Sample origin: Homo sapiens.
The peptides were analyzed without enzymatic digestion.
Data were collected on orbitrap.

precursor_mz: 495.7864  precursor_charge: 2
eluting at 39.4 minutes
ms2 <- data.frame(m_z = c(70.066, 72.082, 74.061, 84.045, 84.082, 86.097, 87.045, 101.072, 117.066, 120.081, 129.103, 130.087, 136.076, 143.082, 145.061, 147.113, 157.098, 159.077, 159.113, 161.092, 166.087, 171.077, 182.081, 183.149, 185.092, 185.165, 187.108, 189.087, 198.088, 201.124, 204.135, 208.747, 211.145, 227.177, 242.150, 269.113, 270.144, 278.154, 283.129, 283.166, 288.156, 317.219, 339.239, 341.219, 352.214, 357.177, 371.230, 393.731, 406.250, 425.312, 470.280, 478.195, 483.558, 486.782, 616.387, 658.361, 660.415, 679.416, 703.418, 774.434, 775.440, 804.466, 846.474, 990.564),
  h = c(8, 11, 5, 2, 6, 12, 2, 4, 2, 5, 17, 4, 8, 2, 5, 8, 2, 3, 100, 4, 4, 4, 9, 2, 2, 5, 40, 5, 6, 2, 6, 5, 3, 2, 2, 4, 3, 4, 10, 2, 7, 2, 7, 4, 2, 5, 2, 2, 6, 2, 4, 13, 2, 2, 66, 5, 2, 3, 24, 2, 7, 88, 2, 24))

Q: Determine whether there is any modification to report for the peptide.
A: Negative.

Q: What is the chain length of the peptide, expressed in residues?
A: Its length is 9 residues.

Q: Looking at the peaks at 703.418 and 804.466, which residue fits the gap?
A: The spacing of 101.048 matches threonine (T), whose residue mass is 101.048.

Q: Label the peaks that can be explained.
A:
147.113: y1+ +K
278.154: y2+ +M
406.250: y3+ +K
616.387: y5+ +PI
703.418: y6+ +S
352.214: y6++
804.466: y7+ +T
187.108: b2+ +SV
288.156: b3+ +T
129.103: y1-H2O+
130.087: y1-NH3+
393.731: y7-H2O++
270.144: b3-H2O+
357.177: b4-H2O+
159.113: a2+
486.782: precursor-H2O++
990.564: precursor+
157.098: internal-SP-CO
161.092: internal-TS-CO
171.077: internal-TS-H2O
183.149: internal-PI-CO
185.092: internal-SP
189.087: internal-TS
201.124: internal-VT
211.145: internal-PI
339.239: internal-PIK
470.280: internal-PIKM
70.066: immonium P
72.082: immonium V
74.061: immonium T
84.082: immonium K-NH3
86.097: immonium L/I

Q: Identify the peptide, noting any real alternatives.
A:
  SVTSPIKMK 99%

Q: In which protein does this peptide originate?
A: Cyclin-T2 (CCNT2, O60583), residues 477 to 485.

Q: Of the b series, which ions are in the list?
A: b2 and b3.

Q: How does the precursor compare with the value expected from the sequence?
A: From the calculated m/z, 495.7863, an error of +0.3 ppm follows.